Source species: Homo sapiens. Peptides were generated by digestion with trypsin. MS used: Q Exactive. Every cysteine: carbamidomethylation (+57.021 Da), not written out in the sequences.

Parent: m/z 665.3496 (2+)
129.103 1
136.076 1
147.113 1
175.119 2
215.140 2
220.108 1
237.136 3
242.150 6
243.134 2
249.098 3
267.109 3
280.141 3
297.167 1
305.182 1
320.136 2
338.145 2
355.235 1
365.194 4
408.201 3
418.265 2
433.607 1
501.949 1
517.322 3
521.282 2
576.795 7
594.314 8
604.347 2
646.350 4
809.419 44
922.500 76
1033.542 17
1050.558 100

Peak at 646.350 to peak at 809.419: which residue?
Observed difference: 163.069. Matching residue: tyrosine (Y). Residue mass: 163.063.

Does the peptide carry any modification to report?
Yes, list carbamylation on the N-terminus.

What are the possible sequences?
(+43.01)-VHQLYETIQR 0.85

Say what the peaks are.
136.076 is imm(Y), 175.119 is y1, 215.140 is TI internal, 242.150 is QL internal, 280.141 is b2, 408.201 is b3, 521.282 is b4, 594.314 is y9(2+), 646.350 is y5, 809.419 is y6, 922.500 is y7, 1033.542 is y8-17, 1050.558 is y8